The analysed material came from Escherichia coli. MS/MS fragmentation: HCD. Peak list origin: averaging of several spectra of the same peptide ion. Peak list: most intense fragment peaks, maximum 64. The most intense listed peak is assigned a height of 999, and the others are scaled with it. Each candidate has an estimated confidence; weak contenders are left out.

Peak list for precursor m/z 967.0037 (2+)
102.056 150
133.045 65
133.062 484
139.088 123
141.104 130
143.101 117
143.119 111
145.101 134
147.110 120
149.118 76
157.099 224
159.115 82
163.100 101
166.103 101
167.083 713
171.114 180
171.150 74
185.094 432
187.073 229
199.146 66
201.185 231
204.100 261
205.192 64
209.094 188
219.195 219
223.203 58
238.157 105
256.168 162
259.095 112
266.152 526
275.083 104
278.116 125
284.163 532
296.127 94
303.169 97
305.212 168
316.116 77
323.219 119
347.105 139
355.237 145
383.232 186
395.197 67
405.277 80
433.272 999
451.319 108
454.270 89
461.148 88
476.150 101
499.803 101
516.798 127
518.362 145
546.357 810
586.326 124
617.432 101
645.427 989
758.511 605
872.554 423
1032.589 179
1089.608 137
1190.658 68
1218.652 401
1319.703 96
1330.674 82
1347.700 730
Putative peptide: (itraq8)-QIVLNC(cam)GEEPSVVAN (99%)
Modified residues: an iTRAQ 8-plex tag on the N-terminus and carbamidomethylation on C6 | Chemical formula: C75[13C]7H137N22[15N]O28S | Matched intensity: 79% | Bonds covered: 12 of 14 | Residues the ladder does not order: P10-V12
Peak assignments: b1 (433.272), b3 (645.427), b2 (546.357), b9 (1347.700), PS-H2O internal (167.083), b4 (758.511), PSV internal (284.163), PSV-H2O internal (266.152), y1 (133.062), PS internal (185.094), b5 (872.554), b8 (1218.652), y2 (204.100), y2-NH3 (187.073), PS-CO internal (157.099), PSVV internal (383.232), VA internal (171.114), b6 (1032.589), whole tag (305.212), imm. E (102.056), a2 (518.362), C(cam)GE internal (347.105), b7 (1089.608), y6 (586.326), EE internal (259.095), VA-CO internal (143.119), NC(cam) internal (275.083), a3 (617.432), C(cam)GEE internal (476.150), y3 (303.169), a9 (1319.703), PSVVA internal (454.270), NC(cam)GE internal (461.148), b9-NH3 (1330.674), a1 (405.277), GEE internal (316.116), VV-CO internal (171.150), a8 (1190.658), VV internal (199.146), imm. C(cam) (133.045)